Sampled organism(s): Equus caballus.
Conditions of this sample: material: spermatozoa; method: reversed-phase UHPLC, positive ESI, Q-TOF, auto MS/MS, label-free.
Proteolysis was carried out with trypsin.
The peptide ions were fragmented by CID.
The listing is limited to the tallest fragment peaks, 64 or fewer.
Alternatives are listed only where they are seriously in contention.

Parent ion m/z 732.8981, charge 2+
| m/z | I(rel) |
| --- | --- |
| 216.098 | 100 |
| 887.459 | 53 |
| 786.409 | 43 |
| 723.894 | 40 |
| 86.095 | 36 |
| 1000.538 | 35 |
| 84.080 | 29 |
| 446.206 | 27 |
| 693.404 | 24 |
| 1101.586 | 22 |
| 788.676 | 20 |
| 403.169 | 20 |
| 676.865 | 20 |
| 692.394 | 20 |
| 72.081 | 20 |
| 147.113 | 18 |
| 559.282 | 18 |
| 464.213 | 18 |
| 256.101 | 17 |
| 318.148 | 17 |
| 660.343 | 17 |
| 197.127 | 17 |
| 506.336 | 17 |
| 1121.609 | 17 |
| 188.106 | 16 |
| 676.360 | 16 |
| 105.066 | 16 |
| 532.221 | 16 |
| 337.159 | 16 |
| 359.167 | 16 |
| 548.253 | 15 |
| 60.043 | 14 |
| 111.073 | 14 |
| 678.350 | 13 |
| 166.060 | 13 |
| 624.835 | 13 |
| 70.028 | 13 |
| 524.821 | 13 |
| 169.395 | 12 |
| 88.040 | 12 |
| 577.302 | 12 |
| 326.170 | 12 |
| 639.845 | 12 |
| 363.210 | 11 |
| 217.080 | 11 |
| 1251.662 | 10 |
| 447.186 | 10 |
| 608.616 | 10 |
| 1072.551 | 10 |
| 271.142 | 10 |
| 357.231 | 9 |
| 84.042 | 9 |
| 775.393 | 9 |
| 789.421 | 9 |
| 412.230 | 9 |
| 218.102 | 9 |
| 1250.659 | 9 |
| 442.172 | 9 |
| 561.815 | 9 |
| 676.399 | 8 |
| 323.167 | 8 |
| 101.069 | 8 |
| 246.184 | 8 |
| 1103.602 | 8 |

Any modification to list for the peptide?
No modifications to list.

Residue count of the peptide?
It contains 13 residues.

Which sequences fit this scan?
ITESDVKGELFVK
Chance of being right: 0.99

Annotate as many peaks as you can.
723.894 = parent-H2O^2+; 86.095 = Imm-L/I; 84.080 = Imm-K-NH3; 676.865 = y12^2+ isotope; 692.394 = y6; 72.081 = Imm-V; 147.113 = y1; 197.127 = b2-H2O; 506.336 = y4; 1121.609 = y10; 676.360 = y12^2+; 60.043 = Imm-S; 88.040 = Imm-D; 326.170 = b3-H2O; 1251.662 = y11 isotope; 1072.551 = b10; 1250.659 = y11; 246.184 = y2; 1103.602 = y10-H2O

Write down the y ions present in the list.
y1, y2, y4, y6, y10, y11 and y12.

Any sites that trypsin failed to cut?
Total missed: 1 (after K7).